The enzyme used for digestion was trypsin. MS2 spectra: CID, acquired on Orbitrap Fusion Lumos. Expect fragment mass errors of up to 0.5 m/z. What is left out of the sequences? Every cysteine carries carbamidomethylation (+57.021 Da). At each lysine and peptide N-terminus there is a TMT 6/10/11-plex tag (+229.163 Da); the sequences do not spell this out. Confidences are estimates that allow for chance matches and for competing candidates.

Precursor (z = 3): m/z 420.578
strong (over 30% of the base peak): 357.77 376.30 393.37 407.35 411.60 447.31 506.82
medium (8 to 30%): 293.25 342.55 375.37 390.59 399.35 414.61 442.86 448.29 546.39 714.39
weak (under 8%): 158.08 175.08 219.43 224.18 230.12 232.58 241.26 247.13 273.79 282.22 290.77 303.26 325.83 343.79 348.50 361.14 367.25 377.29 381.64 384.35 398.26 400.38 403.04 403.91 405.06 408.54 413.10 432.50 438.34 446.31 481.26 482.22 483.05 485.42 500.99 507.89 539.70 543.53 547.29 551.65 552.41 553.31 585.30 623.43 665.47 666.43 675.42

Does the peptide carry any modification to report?
The answer is yes: oxidation on M3.

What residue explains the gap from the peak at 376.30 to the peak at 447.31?
Difference 71.01, in line with alanine (A) (residue mass 71.04).

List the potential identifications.
HAM(ox)EVAK
Conf.: 0.99

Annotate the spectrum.
293.25  b3^2+
357.77  b4^2+
367.25  b1
376.30  y1
377.29  y1 iso1
407.35  b5^2+
411.60  y5^2+
414.61  prec-18^3+
442.86  b6^2+
447.31  y2
448.29  y2 iso1
546.39  y3
547.29  y3 iso1
585.30  b3
675.42  y4
714.39  b4

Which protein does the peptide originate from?
Nebulin (Neb, A0A571BF58), residues 6472 to 6478 (shared; other genes: 1).

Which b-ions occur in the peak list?
b1, b3, b4, b5 and b6.